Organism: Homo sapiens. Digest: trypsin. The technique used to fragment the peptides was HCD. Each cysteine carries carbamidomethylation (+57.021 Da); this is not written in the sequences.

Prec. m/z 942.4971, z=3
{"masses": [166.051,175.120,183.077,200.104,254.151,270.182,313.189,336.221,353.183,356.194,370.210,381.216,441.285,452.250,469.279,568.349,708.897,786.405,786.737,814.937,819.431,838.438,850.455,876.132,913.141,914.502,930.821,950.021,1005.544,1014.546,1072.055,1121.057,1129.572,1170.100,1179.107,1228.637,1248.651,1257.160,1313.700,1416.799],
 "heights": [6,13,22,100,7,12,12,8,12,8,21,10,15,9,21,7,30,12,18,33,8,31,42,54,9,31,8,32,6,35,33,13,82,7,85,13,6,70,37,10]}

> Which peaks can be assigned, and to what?
175.120 (y1 +R) | 336.221 (y6++) | 1416.799 (y12) | 708.897 (y12++) | 814.937 (y14++ +PD) | 850.455 (y15++ +A) | 914.502 (y16++ +K) | 950.021 (y17++ +A) | 1014.546 (y18++ +E) | 1072.055 (y19++ +D) | 1129.572 (y20++ +D) | 1179.107 (y21++ +V) | 1228.637 (y22++ +V) | 1257.160 (y23++ +G) | 838.438 (y23+++) | 1313.700 (y24++ +I) | 876.132 (y24+++) | 200.104 (b2 +AQ) | 313.189 (b3 +I) | 370.210 (b4 +G) | 469.279 (b5 +V) | 568.349 (b6 +V) | 1005.544 (y18-H2O++) | 1121.057 (y20-NH3++) | 1170.100 (y21-H2O++) | 1248.651 (y23-NH3++) | 183.077 (b2-NH3) | 353.183 (b4-NH3) | 452.250 (b5-NH3) | 441.285 (a5) | 270.182 (internal-IGV)

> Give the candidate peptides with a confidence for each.
AQIGVVDDEAKAPDLMQIMEAVLGRR
Match confidence: high, 99%